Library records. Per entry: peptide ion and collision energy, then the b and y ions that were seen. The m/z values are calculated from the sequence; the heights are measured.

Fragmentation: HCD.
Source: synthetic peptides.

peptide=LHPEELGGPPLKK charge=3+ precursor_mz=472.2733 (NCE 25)
	147.113:3 "y1"
	251.150:37 "b2"
	291.702:5 "y5++"
	320.213:3 "y6++"
	348.724:5 "y7++"
	388.701:2 "b7++"
	405.266:3 "y8++"
	485.345:4 "y4"
	582.397:5 "y5"
	582.835:100 "y11++"
	606.288:8 "b5"
	639.419:3 "y6"
	651.364:2 "y12++"
	696.440:12 "y7"
	719.372:1 "b6"
	776.394:1 "b7"
	809.524:2 "y8"
	833.415:4 "b8"
	938.567:3 "y9"

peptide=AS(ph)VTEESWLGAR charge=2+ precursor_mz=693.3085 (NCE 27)
	175.119:8 "y1"
	239.043:4 "b2"
	246.156:8 "y2"
	303.178:53 "y3"
	338.111:1 "b3"
	416.262:29 "y4"
	439.159:1 "b4"
	474.233:1 "y8++"
	524.757:9 "y9++"
	602.341:31 "y5"
	689.373:74 "y6"
	818.416:71 "y7"
	947.458:67 "y8"
	1048.506:100 "y9"
	1147.574:6 "y10"

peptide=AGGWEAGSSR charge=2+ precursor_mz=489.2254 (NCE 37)
	129.066:13 "b2"
	175.119:12 "y1"
	186.087:7 "b3"
	262.151:5 "y2"
	349.183:5 "y3"
	372.167:6 "b4"
	406.204:46 "y4"
	477.242:98 "y5"
	501.209:4 "b5"
	606.284:100 "y6"
	792.363:8 "y7"
	849.385:9 "y8"
	906.406:9 "y9"

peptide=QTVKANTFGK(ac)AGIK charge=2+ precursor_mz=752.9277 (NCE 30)
	147.113:29 "y1"
	230.114:30 "b2"
	260.197:4 "y2"
	317.218:23 "y3"
	329.182:12 "b3"
	388.255:31 "y4"
	528.314:4 "b5"
	558.361:4 "y5"
	588.840:36 "y11++"
	615.382:26 "y6"
	638.375:19 "y12++"
	688.898:5 "y13++"
	762.451:15 "y7"
	863.499:21 "y8"
	947.495:6 "b9"
	977.541:50 "y9"
	1048.579:100 "y10"
	1176.674:40 "y11"
	1275.742:12 "y12"

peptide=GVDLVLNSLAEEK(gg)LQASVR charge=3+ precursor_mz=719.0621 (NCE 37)
	157.097:42 "b2"
	175.119:20 "y1"
	272.124:100 "b3"
	274.187:7 "y2"
	361.219:22 "y3"
	385.208:26 "b4"
	432.257:36 "y4"
	458.272:3 "y7++"
	484.277:7 "b5"
	560.315:45 "y5"
	622.833:5 "y10++"
	673.399:48 "y6"
	679.375:3 "y11++"
	722.891:4 "y12++"
	779.913:2 "y13++"
	798.436:2 "b8"
	836.455:1 "y14++"
	911.520:2 "b9"
	915.537:31 "y7"
	1044.580:34 "y8"
	1173.622:45 "y9"
	1244.659:66 "y10"
	1357.743:16 "y11"
	1444.775:17 "y12"
	1558.818:10 "y13"
	1671.902:2 "y14"

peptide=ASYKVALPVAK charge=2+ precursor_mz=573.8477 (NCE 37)
	147.113:30 "y1"
	159.076:6 "b2"
	218.150:57 "y2"
	317.218:6 "y3"
	322.140:2 "b3"
	413.281:11 "y8++"
	414.271:100 "y4"
	415.742:5 "b8++"
	450.235:6 "b4"
	494.813:2 "y9++"
	527.355:15 "y5"
	538.329:4 "y10++"
	549.303:17 "b5"
	598.392:36 "y6"
	620.340:16 "b6"
	697.461:46 "y7"
	733.424:41 "b7"
	825.556:14 "y8"
	830.477:2 "b8"
	929.545:3 "b9"
	988.619:2 "y9"

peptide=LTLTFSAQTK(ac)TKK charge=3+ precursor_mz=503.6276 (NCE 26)
	147.113:2 "y1"
	215.139:17 "b2"
	376.255:1 "y3"
	423.756:1 "y7++"
	467.272:5 "y8++"
	540.806:20 "y9++"
	591.330:39 "y10++"
	647.409:3 "y5"
	647.872:100 "y11++"
	698.396:54 "y12++"
	775.467:3 "y6"
	846.504:4 "y7"
	933.536:8 "y8"
	1080.605:5 "y9"
	1181.652:2 "y10"

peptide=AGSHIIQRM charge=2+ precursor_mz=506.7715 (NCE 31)
	129.066:4 "b2"
	150.058:7 "y1"
	216.098:5 "b3"
	306.159:10 "y2"
	353.157:44 "b4"
	399.226:83 "y6++"
	432.246:23 "b8++"
	434.218:30 "y3"
	442.742:26 "y7++"
	466.241:35 "b5"
	471.253:27 "y8++"
	547.302:100 "y4"
	579.325:10 "b6"
	660.386:78 "y5"
	707.383:3 "b7"
	797.445:10 "y6"
	884.477:4 "y7"
	941.499:3 "y8"

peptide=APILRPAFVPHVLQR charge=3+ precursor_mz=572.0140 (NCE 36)
	169.097:13 "b2"
	175.119:35 "y1"
	303.178:6 "y2"
	324.713:3 "b6++"
	326.698:40 "y5++"
	360.232:2 "b7++"
	375.224:50 "y6++"
	416.262:29 "y3"
	433.766:8 "b8++"
	483.300:3 "b9++"
	515.330:71 "y4"
	551.366:13 "b5"
	648.419:7 "b6"
	652.389:47 "y5"
	716.930:11 "y12++"
	719.456:12 "b7"
	749.442:100 "y6"
	773.472:23 "y13++"
	821.999:20 "y14++"
	848.510:6 "y7"
	866.525:59 "b8"
	965.593:39 "b9"
	1163.668:8 "y10"

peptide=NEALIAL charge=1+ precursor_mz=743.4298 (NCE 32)
	203.139:3 "y2"
	244.093:51 "b2"
	315.130:100 "b3"
	316.223:1 "y3"
	428.214:49 "b4"
	541.298:6 "b5"
	612.335:2 "b6"

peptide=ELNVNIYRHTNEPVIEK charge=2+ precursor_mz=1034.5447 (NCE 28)
	276.155:12 "y2"
	357.177:25 "b3"
	389.239:50 "y3"
	570.301:12 "b9++"
	585.361:88 "y5"
	714.403:12 "y6"
	742.368:75 "b12++"
	790.894:38 "b13++"
	840.429:100 "b14++"
	896.971:75 "b15++"
	929.494:25 "y8"
	961.492:88 "b16++"
	1139.596:12 "b9"
	1240.643:25 "b10"
	1354.686:12 "b11"
	1385.717:25 "y11"
	1483.729:75 "b12"
	1679.850:12 "b14"
	1792.934:12 "b15"